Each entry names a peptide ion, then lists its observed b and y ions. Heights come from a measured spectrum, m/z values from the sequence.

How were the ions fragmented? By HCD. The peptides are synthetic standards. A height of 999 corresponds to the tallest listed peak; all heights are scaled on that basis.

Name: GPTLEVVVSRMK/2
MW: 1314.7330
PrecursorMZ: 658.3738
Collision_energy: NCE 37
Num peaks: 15
147.113 180 y1
155.081 420 b2
256.129 609 b3
278.153 50 y2
369.213 50 b4
434.254 80 y3
498.256 60 b5
521.286 290 y4
597.324 50 b6
620.355 440 y5
719.423 929 y6
818.492 949 y7
947.534 999 y8
1060.618 370 y9
1161.666 280 y10

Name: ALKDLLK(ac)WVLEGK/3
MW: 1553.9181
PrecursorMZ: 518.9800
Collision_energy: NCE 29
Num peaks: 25
147.113 40 y1
185.128 90 b2
204.134 390 y2
273.168 40 y5^2+
313.223 20 b3
333.177 270 y3
366.208 90 y6^2+
412.766 130 b7^2+
428.250 130 b4
446.261 799 y4
451.261 250 y7^2+
505.805 70 b8^2+
507.803 30 y8^2+
541.334 340 b5
545.329 719 y5
555.340 30 b9^2+
654.419 450 b6
685.906 350 y11^2+
731.409 999 y6
742.448 50 y12^2+
824.524 340 b7
901.514 180 y7
1010.603 80 b8
1109.672 20 b9
1242.709 20 y10

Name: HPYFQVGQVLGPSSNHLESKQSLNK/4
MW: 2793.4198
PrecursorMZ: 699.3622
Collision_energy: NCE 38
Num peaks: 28
131.081 50 y2^2+
147.113 500 y1
235.119 709 b2
261.156 599 y2
337.158 460 b5^2+
386.692 250 b6^2+
398.182 130 b3
415.203 140 b7^2+
461.272 330 y4
545.251 350 b4
649.347 130 y11^2+
673.309 999 b5
693.341 270 b19^3+
736.379 210 y13^2+
749.378 120 b14^2+
772.378 619 b6
784.905 270 y14^2+
804.457 320 y7
806.399 140 b15^2+
813.416 679 y15^2+
829.399 320 b7
869.958 300 y16^2+
933.500 310 y8
957.458 819 b8
1039.508 220 b19^2+
1046.584 240 y9
1056.526 330 b9
1183.643 250 y10

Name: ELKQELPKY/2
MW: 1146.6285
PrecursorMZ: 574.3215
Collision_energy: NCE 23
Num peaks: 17
182.081 170 y1
243.134 100 b2
310.176 170 y2
371.229 50 b3
407.229 999 y3
453.258 509 y7^2+
483.785 320 b8^2+
499.287 200 b4
509.800 589 y8^2+
520.313 220 y4
628.330 140 b5
649.356 160 y5
741.414 649 b6
777.414 360 y6
838.467 100 b7
905.509 260 y7
966.562 70 b8

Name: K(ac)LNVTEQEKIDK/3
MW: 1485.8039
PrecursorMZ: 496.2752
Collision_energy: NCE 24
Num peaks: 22
147.113 70 y1
262.140 40 y2
284.197 180 b2
299.682 20 b5^2+
375.224 30 y3
380.714 30 y6^2+
398.240 80 b3
445.235 30 y7^2+
495.759 250 y8^2+
497.308 90 b4
503.319 30 y4
545.293 140 y9^2+
598.356 30 b5
602.314 999 y10^2+
613.343 10 b10^2+
632.361 50 y5
658.856 260 y11^2+
670.856 70 b11^2+
727.398 20 b6
760.420 50 y6
889.463 40 y7
990.510 90 y8

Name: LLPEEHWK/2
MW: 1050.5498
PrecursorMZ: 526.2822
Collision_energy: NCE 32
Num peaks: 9
147.113 30 y1
227.175 110 b2
333.192 50 y2
413.198 999 y6^2+
469.740 30 y7^2+
470.251 60 y3
599.294 70 y4
728.336 80 y5
825.389 500 y6

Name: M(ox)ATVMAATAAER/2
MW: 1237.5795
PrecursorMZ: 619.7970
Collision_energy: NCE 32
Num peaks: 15
175.119 100 y1
219.080 599 b2
304.162 20 y2
320.127 170 b3
375.199 40 y3
419.196 60 b4
446.236 70 y4
547.283 170 y5
550.236 20 b5
618.321 330 y6
689.358 649 y7
820.398 999 y8
919.467 569 y9
1020.514 470 y10
1091.551 70 y11

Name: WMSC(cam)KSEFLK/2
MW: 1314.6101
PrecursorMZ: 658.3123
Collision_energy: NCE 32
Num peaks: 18
147.113 779 y1
260.197 280 y2
318.127 170 b2
405.159 30 b3
407.265 130 y3
456.236 40 y7^2+
499.752 310 y8^2+
536.308 60 y4
565.273 300 y9^2+
585.260 30 b9^2+
623.340 280 y5
751.435 140 y6
909.359 30 b7
911.466 170 y7
998.498 999 y8
1056.428 90 b8
1129.538 200 y9
1169.512 90 b9

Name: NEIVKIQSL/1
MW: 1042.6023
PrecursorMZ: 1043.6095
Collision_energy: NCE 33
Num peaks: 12
244.093 549 b2
347.193 40 y3
357.177 999 b3
456.245 400 b4
460.277 10 y4
584.340 80 b5
588.372 290 y5
687.440 100 y6
697.424 549 b6
800.524 20 y7
825.483 140 b7
912.515 40 b8